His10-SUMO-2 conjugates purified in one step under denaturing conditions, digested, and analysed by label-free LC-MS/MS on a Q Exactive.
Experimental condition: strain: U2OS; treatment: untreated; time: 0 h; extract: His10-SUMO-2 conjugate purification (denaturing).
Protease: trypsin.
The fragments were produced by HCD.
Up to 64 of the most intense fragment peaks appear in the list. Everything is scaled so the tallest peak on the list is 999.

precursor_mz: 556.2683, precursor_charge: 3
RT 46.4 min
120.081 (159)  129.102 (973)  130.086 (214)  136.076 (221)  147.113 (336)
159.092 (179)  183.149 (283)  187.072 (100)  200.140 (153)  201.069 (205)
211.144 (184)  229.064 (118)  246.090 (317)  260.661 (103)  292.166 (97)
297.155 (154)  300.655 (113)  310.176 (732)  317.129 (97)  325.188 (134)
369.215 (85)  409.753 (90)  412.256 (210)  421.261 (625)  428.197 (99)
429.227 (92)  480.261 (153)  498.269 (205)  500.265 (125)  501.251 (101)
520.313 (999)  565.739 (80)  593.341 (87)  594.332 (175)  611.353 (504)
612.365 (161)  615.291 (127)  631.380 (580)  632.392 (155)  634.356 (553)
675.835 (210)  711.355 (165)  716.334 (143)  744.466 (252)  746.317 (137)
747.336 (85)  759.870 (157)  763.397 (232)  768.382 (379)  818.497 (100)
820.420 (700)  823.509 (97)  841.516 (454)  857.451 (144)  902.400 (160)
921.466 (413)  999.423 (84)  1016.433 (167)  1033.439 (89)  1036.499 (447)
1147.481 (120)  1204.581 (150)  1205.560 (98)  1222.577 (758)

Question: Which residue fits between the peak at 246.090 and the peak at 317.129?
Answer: They sit 71.039 apart, and that matches alanine (A) (residue mass 71.037).

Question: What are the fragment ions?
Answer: 147.113: y(1) +K | 310.176: y(2) +Y | 520.313: y(4) +PI | 260.661: y(4)²⁺ | 634.356: y(5) +N | 763.397: y(6) +E | 820.420: y(7) +G | 921.466: y(8) +T | 1036.499: y(9) +D | 1222.577: y(10) +W | 675.835: y(11)²⁺ +K | 711.355: y(12)²⁺ +A | 768.382: y(13)²⁺ +N | 246.090: b(2) +MN | 317.129: b(3) +A | 1033.439: b(9) | 1147.481: b(10) +N | 129.102: y(1)-H2O | 130.086: y(1)-NH3 | 292.166: y(2)-H2O | 1205.560: y(10)-NH3 | 759.870: y(13)-NH3²⁺ | 229.064: b(2)-NH3 | 428.197: b(4)-NH3 | 565.739: b(10)-NH3²⁺ | 183.149: int PI-CO | 187.072: int GE | 200.140: int AK | 211.144: int PI | 325.188: int NPI | 500.265: int NAKW | 136.076: imm(Y) | 159.092: imm(W)

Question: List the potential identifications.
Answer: MNAKWDTGENPIYK
Match confidence: near certain

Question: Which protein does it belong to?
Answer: Integrin beta-1 (ITGB1, P05556), residues 771 to 784.